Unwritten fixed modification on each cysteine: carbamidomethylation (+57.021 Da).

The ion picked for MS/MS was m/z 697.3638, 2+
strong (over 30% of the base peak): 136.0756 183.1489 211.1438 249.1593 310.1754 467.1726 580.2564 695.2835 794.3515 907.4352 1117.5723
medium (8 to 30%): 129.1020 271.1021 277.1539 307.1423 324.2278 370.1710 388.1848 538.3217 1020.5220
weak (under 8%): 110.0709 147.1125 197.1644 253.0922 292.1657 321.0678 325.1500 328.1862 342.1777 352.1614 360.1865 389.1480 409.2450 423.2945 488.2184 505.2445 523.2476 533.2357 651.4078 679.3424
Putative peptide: YIPLIVDICCK, probability 99%
PTMs: only the fixed ones; Chemical formula: C63H104N14O17S2; Calculated mass: 1392.7145 Da; Mass error: -1.1 ppm; Matched intensity: 85%; Bonds covered: 9 of 10; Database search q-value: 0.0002
Ions assigned:
y1	147.1125
y2	307.1423
y3	467.1726
y4	580.2564
y5	695.2835
y6	794.3515
y7	907.4352
y8	1020.5220
y9	1117.5723
b2	277.1539
y1-H2O	129.1020
a2	249.1593
int(IP-CO)	183.1489
int(IP)	211.1438
int(CC)	321.0678
int(IPL)	324.2278
int(IVD)	328.1862
int(DIC)	389.1480
int(PLIV)	423.2945
int(VDIC)	488.2184
int(PLIVD)	538.3217
int(PLIVDI)	651.4078
Y immonium	136.0756

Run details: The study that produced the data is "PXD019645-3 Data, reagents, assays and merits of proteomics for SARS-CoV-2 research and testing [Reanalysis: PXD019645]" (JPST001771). Cell lysates digested, peptides fractionated into many fractions (possibly stable isotope labelled), analysed by LC-MS/MS on an Orbitrap Fusion Lumos; reanalysed with MaxQuant. The sample: material: cells. Digested with trypsin. The experiment used Orbitrap Fusion Lumos as its mass spectrometer.